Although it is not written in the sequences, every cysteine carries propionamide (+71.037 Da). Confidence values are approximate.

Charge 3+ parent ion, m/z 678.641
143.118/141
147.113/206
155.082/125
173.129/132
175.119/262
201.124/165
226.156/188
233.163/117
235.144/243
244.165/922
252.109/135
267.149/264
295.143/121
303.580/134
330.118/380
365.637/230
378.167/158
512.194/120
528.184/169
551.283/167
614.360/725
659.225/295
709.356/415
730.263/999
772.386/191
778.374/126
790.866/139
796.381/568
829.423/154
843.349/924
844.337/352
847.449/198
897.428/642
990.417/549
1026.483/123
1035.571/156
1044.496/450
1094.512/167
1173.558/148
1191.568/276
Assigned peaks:
147.113 y1 +K
244.165 y2 +P
551.283 y5 +SGY
709.356 y7 +GT
796.381 y8 +S
897.428 y9 +T
1044.496 y10 +F
1191.568 y11 +F
252.109 b2 +HN
512.194 b4 +EM
659.225 b5 +M[Oxidation]
330.118 b5(2+)
730.263 b6 +A
365.637 b6(2+)
843.349 b7 +I
990.417 b8 +F
226.156 y2-H2O
778.374 y8-H2O
1026.483 y10-H2O
1173.558 y11-H2O
267.149 internal FF-CO
295.143 internal FF
Suggested sequence: HNEMM[Oxidation]AIFFTSGTSGYPK
Confidence: uncertain, 55%
Other possibilities: HNEM[Oxidation]MAIFFTSGTSGYPK - uncertain, 45%

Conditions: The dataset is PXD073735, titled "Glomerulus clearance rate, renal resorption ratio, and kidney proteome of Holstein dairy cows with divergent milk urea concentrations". The sample was taken from Bos taurus. Experimental condition: strain: German Holstein; material: kidney cortex and medulla; medium: total mixed ration, 15% crude protein. Protein digestion was performed with trypsin. Mass spectrometer used: Q Exactive HF.